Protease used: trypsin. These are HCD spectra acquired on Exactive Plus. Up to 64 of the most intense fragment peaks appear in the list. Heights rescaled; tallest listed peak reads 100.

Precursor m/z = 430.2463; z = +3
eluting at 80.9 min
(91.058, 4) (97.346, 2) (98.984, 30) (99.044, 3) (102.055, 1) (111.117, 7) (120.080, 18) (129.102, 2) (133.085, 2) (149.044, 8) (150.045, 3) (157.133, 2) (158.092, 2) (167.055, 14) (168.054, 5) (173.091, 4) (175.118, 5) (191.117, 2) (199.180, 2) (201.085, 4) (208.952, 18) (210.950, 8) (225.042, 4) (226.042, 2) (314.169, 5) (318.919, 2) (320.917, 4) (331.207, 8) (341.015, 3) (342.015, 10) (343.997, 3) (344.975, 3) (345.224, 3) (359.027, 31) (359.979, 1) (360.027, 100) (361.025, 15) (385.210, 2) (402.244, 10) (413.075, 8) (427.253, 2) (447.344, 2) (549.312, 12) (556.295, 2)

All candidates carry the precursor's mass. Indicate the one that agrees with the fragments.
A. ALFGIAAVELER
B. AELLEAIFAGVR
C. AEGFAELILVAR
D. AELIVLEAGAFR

Chosen: B (AELLEAIFAGVR).

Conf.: firm, 99%
Peak assignments: 102.055 immonium E, 120.080 immonium F, 158.092 y1-NH3, 173.091 a2, 175.118 y1, 201.085 b2, 314.169 b3, 331.207 y3, 402.244 y4, 427.253 b4, 549.312 y5, 556.295 b5